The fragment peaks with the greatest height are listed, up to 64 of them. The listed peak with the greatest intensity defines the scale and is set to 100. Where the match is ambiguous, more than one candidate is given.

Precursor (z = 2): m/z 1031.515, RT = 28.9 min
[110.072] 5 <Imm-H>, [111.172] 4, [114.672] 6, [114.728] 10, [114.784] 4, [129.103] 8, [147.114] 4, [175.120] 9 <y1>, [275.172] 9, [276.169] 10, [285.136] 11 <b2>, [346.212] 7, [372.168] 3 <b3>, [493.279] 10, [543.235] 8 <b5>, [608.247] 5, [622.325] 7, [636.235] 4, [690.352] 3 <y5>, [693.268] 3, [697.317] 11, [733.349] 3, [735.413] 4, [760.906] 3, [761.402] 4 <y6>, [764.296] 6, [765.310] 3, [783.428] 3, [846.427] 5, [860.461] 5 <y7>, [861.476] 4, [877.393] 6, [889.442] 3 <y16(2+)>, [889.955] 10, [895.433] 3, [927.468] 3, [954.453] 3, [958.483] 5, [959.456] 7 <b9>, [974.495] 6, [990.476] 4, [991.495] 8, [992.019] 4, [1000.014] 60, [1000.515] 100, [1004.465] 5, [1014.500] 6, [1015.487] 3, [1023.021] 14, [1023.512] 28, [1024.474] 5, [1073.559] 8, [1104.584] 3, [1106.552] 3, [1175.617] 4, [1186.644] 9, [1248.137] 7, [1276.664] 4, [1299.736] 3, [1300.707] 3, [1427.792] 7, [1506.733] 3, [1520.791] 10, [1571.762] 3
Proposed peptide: FHSGNPFTAKDVAWTLDR
How sure: 0.90
Competing matches: none in contention
Calculated monoisotopic mass: 2061.0068 Da
Bonds covered: 8 of 17
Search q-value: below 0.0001
Precursor neutral mass: 2061.015 Da
Order not shown by the fragments: F1-H2, G4-N5, P6-A9, K10-D11, W14-D17

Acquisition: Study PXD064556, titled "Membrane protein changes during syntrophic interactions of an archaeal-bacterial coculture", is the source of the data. Species in the dataset: Nitratidesulfovibrio vulgaris str. Hildenborough and Methanococcus maripaludis S2. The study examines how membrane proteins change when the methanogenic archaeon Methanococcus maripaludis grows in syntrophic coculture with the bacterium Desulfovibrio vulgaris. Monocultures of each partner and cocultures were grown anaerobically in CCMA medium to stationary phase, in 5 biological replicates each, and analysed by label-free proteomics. Recorded for this sample: material: whole cells; medium: CCMA medium, anaerobic, 37 °C; time: stationary phase. Enzyme: trypsin. Tandem mass spectra were obtained on Orbitrap Exploris 480 by means of HCD fragmentation.